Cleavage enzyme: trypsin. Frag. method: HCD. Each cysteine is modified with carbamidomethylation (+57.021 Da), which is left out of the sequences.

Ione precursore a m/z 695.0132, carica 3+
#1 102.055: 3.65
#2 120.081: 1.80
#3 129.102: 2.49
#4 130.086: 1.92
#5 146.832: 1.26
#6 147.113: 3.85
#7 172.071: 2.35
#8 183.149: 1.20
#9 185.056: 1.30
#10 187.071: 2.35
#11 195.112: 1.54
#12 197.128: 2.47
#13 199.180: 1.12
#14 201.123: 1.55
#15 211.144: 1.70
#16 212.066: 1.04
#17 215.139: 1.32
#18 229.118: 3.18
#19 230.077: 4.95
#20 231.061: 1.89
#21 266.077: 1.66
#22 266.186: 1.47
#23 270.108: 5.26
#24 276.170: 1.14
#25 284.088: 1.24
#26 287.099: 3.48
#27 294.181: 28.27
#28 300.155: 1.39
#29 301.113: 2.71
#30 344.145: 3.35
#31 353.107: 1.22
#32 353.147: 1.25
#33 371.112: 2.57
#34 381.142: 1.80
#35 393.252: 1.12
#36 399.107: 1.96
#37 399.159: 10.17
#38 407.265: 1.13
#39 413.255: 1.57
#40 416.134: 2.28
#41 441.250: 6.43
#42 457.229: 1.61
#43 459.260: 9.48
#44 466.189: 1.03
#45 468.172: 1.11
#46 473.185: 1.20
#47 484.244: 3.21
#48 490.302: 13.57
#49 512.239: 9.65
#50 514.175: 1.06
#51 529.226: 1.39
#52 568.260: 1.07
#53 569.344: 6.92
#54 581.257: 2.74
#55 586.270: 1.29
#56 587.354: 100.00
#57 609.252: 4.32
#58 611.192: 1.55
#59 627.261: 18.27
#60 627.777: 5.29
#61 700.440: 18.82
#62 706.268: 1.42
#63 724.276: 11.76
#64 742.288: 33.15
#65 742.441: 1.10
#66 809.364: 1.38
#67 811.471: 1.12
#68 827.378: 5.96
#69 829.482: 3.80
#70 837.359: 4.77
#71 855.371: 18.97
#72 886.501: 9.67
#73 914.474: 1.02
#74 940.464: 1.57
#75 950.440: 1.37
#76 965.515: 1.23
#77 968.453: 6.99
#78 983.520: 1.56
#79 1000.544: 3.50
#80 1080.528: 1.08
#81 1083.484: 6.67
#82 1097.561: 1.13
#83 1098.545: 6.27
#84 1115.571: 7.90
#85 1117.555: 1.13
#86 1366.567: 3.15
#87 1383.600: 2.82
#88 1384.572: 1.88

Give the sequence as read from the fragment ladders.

The 3+ precursor at m/z 695.0132 corresponds to a neutral mass of 2082.018 Da.

With water plus a proton (19.018) as the starting point, the y ladder from the C-terminus reads:
y1 147.113: +128.095 = K
y2 294.181: +147.068 = F
y3 393.252: +99.071 = V
y4 490.302: +97.050 = P
y5 587.354: +97.052 = P
y6 700.440: +113.086 = L/I
y7 829.482: +129.042 = E
y8 886.501: +57.019 = G
y9 1000.544: +114.043 = N
y10 1115.571: +115.027 = D
Last y -> MH+ (whole peptide): 967.45 = a stretch that the mass alone does not identify

With a proton (1.007) as the starting point, the b ladder from the N-terminus reads:
b ion 270.108: +269.101 = a stretch that the mass alone does not identify
b ion 512.239: +242.131 = a gap, perhaps E + L/I, or K + N
b ion 627.261: +115.022 = D
b ion 742.288: +115.027 = D
b ion 855.371: +113.083 = L/I
b ion 968.453: +113.082 = L/I
b ion 1083.484: +115.031 = D
b ion 1383.600: +300.116 = a gap, perhaps H + Y, or N + W

Reading, N- to C-terminus: {269.101}{242.131}DDLLDNGELPPVFK (unresolved stretches are given as masses). L stands for leucine or isoleucine, which have the same mass.

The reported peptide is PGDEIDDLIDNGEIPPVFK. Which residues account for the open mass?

Gap 269.101 -> PGD (269.101)
Gap 242.131 -> EI (242.127)
Total: 2082.016 Da calculated, 2082.018 Da from the precursor.

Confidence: almost certain
Ion assignments:
m/z 147.113: y1
m/z 294.181: y2
m/z 393.252: y3
m/z 197.128: y3^2
m/z 490.302: y4
m/z 587.354: y5
m/z 700.440: y6
m/z 829.482: y7
m/z 886.501: y8
m/z 1000.544: y9
m/z 1115.571: y10
m/z 270.108: b3
m/z 512.239: b5
m/z 627.261: b6
m/z 742.288: b7
m/z 855.371: b8
m/z 968.453: b9
m/z 1083.484: b10
m/z 1383.600: b13
m/z 129.102: y1-H2O
m/z 130.086: y1-NH3
m/z 276.170: y2-H2O
m/z 811.471: y7-H2O
m/z 983.520: y9-NH3
m/z 1097.561: y10-H2O
m/z 1098.545: y10-NH3
m/z 381.142: b4-H2O
m/z 609.252: b6-H2O
m/z 724.276: b7-H2O
m/z 837.359: b8-H2O
m/z 950.440: b9-H2O
m/z 1366.567: b13-NH3
m/z 827.378: a8
m/z 940.464: a9
m/z 172.071: internal NG
m/z 183.149: internal IP-CO
m/z 187.071: internal GE
m/z 195.112: internal PP
m/z 201.123: internal ID-CO
m/z 211.144: internal IP
m/z 229.118: internal ID
m/z 230.077: internal DN
m/z 231.061: internal DD
m/z 287.099: internal DNG
m/z 300.155: internal GEI
m/z 301.113: internal NGE
m/z 344.145: internal IDD
m/z 407.265: internal IPPV
m/z 441.250: internal PPVF
m/z 457.229: internal IDDL
m/z 473.185: internal DEID
m/z 102.055: imm. E
m/z 120.081: imm. F